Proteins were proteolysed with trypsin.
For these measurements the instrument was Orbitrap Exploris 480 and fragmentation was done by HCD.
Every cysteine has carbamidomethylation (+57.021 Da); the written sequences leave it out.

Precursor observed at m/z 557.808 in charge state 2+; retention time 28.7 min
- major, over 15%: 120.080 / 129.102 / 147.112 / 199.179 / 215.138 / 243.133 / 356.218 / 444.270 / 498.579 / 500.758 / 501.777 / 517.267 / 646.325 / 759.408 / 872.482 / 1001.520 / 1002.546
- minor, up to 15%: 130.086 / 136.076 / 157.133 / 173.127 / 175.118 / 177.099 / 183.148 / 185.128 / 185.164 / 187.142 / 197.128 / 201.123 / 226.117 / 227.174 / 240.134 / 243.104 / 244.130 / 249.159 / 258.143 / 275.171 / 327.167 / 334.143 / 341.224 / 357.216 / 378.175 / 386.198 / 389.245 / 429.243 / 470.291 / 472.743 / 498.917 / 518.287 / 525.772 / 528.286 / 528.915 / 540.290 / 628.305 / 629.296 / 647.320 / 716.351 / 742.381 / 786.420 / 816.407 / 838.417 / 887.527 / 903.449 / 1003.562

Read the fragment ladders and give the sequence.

Precursor m/z 557.808, charge 2+, neutral mass 1113.601 Da.

y series, read from the C-terminus, beginning at water plus a proton (19.018):
y1 147.112: +128.094 = K
y2 275.171: +128.059 = Q
y4 517.267: +242.096 = perhaps N + Q (order unknown)
y5 646.325: +129.058 = E
y6 759.408: +113.083 = L/I
y7 872.482: +113.074 = L/I
y8 1001.520: +129.038 = E
Last y ion to whole peptide (MH+): 113.09 = L/I

b-ion ladder, read starting at the N-terminus, from a single proton (1.007):
b2 243.133: +242.126 = perhaps E + L/I, or K + N (order unknown)
b3 356.218: +113.085 = L/I

Result: LELLE[242.096 Da]QK, incomplete where a mass is shown. L is written for L/I.

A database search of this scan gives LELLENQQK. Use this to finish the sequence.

NQ accounts for the 242.096 gap (calc. 242.102).
The peptide's calculated mass is 1113.603 Da.

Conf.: very strong
Explained peaks:
y1-H2O 129.102
y1-NH3 130.086
y1 147.112
internal-LL-CO 199.179
a2 215.138
internal-LL 227.174
b2 243.133
y2-NH3 258.143
y2 275.171
b3 356.218
y3-NH3 386.198
y4 517.267
y5-H2O 628.305
y5-NH3 629.296
y5 646.325
y6-NH3 742.381
y6 759.408
y7 872.482
y8 1001.520